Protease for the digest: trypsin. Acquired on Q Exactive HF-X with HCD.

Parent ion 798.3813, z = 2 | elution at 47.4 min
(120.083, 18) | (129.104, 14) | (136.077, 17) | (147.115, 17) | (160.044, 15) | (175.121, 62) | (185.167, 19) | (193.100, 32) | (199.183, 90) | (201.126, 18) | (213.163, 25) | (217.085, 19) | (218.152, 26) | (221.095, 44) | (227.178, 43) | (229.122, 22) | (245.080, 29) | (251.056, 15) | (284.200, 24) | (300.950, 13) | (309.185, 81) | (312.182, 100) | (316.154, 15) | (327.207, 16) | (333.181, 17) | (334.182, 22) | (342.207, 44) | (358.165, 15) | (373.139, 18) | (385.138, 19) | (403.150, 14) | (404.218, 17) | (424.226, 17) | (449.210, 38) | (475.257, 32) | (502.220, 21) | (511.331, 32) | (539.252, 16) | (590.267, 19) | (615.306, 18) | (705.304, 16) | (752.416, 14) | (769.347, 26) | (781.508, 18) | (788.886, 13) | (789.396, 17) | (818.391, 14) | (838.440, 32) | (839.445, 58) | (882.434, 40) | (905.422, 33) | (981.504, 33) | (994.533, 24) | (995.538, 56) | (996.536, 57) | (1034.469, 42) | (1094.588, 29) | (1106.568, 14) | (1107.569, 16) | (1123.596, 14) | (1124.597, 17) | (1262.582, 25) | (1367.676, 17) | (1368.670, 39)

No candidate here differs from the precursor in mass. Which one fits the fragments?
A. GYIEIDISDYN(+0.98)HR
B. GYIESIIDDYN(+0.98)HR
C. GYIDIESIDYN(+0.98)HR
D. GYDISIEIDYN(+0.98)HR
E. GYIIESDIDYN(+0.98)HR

Select C (GYIDIESIDYN(+0.98)HR).

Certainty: very high
Ion assignments:
* 136.077 = immonium Y
* 175.121 = y1
* 193.100 = a2
* 221.095 = b2
* 312.182 = y2
* 316.154 = int SID
* 334.182 = b3
* 342.207 = int IDI
* 358.165 = int DIE
* 449.210 = b4
* 705.304 = y5
* 818.391 = y6
* 905.422 = y7
* 1034.469 = y8
* 1262.582 = y10